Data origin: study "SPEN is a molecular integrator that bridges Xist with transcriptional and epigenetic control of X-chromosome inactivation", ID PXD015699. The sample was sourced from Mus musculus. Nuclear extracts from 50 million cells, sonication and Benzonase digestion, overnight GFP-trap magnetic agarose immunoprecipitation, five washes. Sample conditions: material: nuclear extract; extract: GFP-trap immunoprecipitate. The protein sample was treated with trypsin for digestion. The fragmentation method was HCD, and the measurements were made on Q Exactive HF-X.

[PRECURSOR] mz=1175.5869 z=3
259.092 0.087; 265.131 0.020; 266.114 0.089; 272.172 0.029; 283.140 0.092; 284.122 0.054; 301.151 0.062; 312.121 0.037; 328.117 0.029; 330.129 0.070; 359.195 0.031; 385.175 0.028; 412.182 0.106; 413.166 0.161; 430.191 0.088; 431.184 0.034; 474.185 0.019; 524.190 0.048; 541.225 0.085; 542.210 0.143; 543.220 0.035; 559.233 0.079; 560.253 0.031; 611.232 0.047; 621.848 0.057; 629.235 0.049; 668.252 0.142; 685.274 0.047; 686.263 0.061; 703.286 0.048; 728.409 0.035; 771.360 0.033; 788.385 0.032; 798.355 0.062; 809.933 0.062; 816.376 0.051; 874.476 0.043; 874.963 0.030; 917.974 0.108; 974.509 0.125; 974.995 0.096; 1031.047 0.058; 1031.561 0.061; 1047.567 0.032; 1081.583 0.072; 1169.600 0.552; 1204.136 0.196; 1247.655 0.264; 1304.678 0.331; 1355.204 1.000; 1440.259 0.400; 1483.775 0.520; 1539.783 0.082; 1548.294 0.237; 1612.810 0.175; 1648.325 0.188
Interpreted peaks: 272.172: y2 +PR, 621.848: y11(2+), 728.409: y13(2+) +NV, 809.933: y14(2+) +Y, 917.974: y16(2+) +SE, 974.509: y17(2+) +L, 1031.047: y18(2+) +L, 1081.583: y19(2+) +T, 1204.136: y22(2+) +ASS, 1247.655: y23(2+) +S, 1304.678: y24(2+) +N, 1355.204: y25(2+) +T, 1440.259: y27(2+) +GI, 1483.775: y28(2+) +S, 1548.294: y29(2+) +E, 1612.810: y30(2+) +E, 1648.325: y31(2+) +A, 301.151: b3 +QTA, 430.191: b4 +E, 559.233: b5 +E, 703.286: b7 +SG, 816.376: b8 +I, 1539.783: y29-NH3(2+), 283.140: b3-H2O, 284.122: b3-NH3, 412.182: b4-H2O, 413.166: b4-NH3, 541.225: b5-H2O, 542.210: b5-NH3, 629.235: b6-NH3, 685.274: b7-H2O, 686.263: b7-NH3, 798.355: b8-H2O, 788.385: a8, 1169.600: prec-H2O(3+), 259.092: internal EE, 312.121: internal AEE-H2O, 330.129: internal AEE, 359.195: internal SGIT
Top hit: QTAEESGITNSASSTLLSEYNVTNNSIALRTPR
ID confidence: 0.99
PTMs: none; Elemental formula: C146H242N44O57; Theoretical neutral mass: 3523.7390 Da; Bonds covered: 18 of 32; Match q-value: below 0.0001; Measured neutral mass: 3523.739 Da